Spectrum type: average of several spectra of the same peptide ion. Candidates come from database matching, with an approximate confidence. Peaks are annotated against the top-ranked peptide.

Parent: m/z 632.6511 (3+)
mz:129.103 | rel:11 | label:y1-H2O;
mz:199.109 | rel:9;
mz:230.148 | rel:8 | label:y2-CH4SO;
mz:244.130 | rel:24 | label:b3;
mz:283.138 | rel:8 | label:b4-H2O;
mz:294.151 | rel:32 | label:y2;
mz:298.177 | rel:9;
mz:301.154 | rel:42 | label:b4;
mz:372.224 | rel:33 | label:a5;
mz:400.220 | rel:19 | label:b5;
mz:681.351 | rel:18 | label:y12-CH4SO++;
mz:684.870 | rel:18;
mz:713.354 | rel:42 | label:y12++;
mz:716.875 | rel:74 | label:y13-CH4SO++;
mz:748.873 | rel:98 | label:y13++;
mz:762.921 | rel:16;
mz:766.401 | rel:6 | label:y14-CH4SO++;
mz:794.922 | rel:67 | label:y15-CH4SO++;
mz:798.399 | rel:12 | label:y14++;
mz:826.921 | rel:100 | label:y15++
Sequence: SGVGVASM(+15.99)GVM(+15.99)RPELVM(+15.99)K
Conf.: probable, 90%
Not ruled out: none in contention
Modified residues: oxidation on M8, oxidation on M11 and oxidation on M17; Formula: C78H138N22O26S3; Monoisotopic mass: 1894.9315 Da; Explained intensity: 92%

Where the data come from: Species of origin: Zea mays. MS2 fragmentation method: CID.